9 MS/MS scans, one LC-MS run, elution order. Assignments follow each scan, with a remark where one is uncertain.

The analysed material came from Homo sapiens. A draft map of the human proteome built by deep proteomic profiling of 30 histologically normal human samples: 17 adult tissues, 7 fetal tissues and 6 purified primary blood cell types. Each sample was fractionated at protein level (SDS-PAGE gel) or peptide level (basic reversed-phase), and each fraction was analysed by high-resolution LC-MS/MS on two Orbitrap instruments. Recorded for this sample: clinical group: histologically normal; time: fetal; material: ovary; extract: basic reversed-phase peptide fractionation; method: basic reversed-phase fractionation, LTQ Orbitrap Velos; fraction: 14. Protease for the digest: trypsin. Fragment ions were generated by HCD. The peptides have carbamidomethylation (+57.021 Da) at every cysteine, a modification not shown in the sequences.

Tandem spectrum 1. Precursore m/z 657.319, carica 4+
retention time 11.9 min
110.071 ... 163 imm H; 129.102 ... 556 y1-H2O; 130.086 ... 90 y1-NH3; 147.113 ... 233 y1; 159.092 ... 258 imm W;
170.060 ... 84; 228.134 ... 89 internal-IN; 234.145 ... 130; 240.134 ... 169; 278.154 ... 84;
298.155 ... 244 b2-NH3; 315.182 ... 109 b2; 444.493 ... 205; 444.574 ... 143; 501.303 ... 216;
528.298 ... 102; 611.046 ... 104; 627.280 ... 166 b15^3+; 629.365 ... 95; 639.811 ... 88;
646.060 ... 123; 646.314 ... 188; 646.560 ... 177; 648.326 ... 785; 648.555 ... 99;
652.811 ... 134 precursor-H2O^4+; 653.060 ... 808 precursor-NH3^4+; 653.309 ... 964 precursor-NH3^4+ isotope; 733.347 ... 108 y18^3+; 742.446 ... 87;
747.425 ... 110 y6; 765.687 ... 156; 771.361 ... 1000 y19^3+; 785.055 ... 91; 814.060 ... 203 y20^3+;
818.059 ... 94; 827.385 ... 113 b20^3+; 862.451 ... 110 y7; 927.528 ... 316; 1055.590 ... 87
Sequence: WKNMEKEHMDAINHDTKELEK (0.90)
Stretches of unproven order: M4-H14, T16-E20

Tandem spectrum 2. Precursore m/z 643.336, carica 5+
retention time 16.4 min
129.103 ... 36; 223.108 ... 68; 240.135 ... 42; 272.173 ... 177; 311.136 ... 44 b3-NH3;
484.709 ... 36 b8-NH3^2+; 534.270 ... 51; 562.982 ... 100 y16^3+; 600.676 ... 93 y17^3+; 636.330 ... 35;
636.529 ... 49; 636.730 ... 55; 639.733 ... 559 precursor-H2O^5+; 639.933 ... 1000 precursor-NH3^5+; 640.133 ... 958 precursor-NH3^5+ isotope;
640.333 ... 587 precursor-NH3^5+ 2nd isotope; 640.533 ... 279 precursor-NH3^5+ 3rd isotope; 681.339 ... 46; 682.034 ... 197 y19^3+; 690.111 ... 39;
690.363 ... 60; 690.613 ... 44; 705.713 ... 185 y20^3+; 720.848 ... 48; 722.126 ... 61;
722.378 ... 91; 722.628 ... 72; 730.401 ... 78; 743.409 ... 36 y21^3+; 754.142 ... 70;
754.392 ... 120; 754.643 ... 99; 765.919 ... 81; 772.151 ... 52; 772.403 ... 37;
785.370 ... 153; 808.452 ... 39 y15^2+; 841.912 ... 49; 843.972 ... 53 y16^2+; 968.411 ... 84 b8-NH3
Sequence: QAQQERDELADEIANSSGKGALALEEKRR (0.60); else something unlisted (0.40)

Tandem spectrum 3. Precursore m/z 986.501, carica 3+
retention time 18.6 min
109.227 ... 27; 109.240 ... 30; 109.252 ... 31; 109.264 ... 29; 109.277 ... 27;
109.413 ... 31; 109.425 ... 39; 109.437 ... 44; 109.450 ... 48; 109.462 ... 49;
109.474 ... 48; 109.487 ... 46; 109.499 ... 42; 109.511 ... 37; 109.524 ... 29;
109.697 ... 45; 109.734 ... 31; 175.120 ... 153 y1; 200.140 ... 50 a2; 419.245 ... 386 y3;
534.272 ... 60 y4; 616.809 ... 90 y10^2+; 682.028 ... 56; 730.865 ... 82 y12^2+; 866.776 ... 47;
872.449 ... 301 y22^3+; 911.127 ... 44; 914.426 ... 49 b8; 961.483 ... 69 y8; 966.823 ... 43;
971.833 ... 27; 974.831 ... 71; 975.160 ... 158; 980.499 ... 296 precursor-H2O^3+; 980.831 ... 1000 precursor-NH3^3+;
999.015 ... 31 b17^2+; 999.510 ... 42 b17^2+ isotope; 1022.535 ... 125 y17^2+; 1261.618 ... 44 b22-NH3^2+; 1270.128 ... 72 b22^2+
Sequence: QVDQLTNDKARVEVERDNLAEDIMR (0.90)
Stretches of unproven order: Q1-D3, Q4-D8, K9-E13, V14-E15, R16-D17, N18-E21, I23-M24

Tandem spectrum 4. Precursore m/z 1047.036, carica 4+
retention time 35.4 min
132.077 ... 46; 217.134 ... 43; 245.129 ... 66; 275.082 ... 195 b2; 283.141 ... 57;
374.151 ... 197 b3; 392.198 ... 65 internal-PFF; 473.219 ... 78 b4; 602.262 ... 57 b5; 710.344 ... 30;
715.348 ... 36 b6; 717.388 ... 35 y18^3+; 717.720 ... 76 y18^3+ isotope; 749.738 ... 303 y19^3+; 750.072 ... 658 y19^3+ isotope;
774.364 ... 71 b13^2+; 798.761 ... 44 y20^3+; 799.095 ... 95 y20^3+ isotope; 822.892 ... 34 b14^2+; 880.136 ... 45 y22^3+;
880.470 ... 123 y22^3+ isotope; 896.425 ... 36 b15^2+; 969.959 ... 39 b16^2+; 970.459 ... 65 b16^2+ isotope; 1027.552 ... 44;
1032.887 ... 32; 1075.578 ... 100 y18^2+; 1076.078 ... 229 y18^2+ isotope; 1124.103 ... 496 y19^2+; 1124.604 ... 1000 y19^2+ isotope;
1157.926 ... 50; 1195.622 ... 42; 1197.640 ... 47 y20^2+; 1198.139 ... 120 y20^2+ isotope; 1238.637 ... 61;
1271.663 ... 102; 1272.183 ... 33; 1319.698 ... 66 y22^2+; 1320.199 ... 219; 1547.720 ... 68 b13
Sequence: NCVVELNFGQKEEPFFPPPEEFVFIHAVPVEERVR (0.90)
Stretches of unproven order: N1-C2, N7-E13, P18-R35

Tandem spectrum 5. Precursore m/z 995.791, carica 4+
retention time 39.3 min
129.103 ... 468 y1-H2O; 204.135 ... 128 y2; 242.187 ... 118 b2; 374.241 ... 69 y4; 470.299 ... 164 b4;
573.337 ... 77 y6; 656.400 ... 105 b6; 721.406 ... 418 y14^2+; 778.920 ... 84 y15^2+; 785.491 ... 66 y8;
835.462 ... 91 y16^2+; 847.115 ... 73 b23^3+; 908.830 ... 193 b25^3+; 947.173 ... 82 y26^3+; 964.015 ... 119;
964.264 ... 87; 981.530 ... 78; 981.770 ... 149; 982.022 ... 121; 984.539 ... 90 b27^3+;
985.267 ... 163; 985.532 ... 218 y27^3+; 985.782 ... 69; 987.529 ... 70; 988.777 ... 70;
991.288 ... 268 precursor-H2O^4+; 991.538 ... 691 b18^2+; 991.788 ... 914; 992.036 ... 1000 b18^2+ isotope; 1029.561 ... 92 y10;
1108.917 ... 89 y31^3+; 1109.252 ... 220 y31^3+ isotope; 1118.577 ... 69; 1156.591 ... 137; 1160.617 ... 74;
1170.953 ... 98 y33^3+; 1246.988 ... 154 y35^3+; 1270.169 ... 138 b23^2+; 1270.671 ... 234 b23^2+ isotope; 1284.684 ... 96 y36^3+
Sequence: KILDSVGIEADDDRLNKVISELN(+0.98)GKNIEDVIAQGIGK (0.90)
Stretches of unproven order: L3-D4, S5-V6, G7-A10, D12-V18, I19-E21, G24-K25, N26-I27, E28-D29, V30-I31, A32-Q33, G34-I35, G36-K37

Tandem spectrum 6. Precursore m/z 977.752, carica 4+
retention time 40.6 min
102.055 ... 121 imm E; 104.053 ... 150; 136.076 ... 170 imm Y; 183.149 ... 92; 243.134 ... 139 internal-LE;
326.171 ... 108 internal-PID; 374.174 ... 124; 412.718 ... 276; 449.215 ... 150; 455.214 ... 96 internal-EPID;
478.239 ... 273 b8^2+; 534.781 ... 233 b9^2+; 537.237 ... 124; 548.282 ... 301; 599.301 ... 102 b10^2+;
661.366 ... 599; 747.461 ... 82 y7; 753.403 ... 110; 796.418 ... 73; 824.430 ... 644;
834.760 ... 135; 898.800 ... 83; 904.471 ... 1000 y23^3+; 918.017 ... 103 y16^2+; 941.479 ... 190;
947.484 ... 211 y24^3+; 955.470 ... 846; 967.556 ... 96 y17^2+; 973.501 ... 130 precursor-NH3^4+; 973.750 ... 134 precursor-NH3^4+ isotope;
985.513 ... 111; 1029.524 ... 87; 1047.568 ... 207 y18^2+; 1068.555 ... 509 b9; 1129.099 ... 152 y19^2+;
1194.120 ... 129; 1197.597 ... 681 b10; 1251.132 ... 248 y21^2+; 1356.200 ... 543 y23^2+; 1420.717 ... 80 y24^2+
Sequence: (+42.01)-HGLEVIYTIEPIDEYCVQQLKEFEGKTLVSVTK (0.90)
Stretches of unproven order: H1-T8, P11-I12, D13-E14, Q18-K26, T27-K33

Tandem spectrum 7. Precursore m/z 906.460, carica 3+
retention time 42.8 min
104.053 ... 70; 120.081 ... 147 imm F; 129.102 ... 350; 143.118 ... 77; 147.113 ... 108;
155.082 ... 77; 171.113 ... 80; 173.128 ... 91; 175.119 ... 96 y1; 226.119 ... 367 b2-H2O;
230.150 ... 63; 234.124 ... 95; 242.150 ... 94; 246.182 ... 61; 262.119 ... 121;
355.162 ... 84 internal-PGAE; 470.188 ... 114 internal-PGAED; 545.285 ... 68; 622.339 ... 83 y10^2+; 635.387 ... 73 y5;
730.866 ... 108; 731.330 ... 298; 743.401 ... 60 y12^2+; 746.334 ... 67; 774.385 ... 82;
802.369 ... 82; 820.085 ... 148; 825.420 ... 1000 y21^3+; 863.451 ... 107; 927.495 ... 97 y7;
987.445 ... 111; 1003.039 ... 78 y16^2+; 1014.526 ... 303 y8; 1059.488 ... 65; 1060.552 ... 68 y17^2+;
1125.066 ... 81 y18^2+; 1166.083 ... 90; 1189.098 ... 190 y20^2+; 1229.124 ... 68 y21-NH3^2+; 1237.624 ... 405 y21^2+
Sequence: (+43.01)-SLPGAEDYIKDLETKSYESLFIR (0.99)
Stretches of unproven order: S1-L2, G4-A5, Y8-D11, L12-E13, T14-K15, Y17-E18, S19-I22

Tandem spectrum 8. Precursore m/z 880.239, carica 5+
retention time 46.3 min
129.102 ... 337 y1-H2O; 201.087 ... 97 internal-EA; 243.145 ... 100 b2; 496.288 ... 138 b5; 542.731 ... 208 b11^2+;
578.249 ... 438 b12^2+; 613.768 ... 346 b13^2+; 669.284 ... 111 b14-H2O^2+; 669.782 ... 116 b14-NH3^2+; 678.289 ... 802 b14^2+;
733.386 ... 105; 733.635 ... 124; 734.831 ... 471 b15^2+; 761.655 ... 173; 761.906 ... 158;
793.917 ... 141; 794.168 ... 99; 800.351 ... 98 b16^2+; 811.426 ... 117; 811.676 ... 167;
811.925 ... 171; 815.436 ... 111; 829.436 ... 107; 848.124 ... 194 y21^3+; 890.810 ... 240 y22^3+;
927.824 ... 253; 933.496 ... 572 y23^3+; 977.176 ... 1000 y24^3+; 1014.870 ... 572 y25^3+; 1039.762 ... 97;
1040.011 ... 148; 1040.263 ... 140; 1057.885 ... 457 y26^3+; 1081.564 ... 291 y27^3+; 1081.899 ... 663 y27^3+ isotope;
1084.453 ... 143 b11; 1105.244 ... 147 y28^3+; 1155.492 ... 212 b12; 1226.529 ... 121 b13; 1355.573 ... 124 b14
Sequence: KNPGVGN(+0.98)GDDEAAELMQQVNVLKLTVEDLEKERDFYFGK (0.90)
Stretches of unproven order: K1-N2, P3-V5, G6-E11, V19-K39

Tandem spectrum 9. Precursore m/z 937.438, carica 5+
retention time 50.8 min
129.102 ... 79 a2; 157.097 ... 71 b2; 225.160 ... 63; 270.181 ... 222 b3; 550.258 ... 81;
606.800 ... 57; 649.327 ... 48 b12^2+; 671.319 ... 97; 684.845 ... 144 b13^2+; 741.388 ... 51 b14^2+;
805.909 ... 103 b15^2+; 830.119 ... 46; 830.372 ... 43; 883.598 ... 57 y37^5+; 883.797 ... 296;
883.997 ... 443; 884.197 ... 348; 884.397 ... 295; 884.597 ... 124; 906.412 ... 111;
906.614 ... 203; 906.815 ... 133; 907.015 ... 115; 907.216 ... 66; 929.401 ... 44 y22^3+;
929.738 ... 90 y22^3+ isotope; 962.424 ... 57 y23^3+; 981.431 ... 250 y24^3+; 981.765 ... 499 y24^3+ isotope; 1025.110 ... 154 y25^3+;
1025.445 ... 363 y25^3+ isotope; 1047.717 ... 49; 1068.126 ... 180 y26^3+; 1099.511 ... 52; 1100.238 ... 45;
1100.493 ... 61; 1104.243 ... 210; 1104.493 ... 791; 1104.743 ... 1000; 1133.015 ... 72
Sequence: GVIPMNAKDLEEALEMGVDWSLREGYAWAEDKEHCEEYGR (0.60); else something unlisted (0.40)